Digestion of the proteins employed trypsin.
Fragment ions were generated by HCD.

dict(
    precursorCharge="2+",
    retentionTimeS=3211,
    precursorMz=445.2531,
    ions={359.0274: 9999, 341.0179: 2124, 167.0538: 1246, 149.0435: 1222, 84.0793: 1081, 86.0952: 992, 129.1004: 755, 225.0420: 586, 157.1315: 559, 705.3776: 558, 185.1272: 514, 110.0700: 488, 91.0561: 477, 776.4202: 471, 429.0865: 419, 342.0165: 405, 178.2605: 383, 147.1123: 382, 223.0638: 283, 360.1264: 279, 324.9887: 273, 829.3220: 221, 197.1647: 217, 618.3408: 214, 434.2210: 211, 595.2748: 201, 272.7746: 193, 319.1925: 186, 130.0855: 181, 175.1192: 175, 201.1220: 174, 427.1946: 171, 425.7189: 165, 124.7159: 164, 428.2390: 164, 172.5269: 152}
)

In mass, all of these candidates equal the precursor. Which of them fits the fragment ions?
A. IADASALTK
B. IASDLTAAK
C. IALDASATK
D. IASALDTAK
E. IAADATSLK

Pick D, IASALDTAK.

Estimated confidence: 99%
Interpreted peaks: 147.11: y1 | 319.19: y3 | 434.22: y4 | 618.34: y6 | 705.38: y7 | 776.42: y8 | 185.13: b2 | 129.10: y1-H2O | 130.09: y1-NH3 | 201.12: y2-NH3 | 157.13: a2 | 84.08: imm. K-NH3 | 86.10: imm. L/I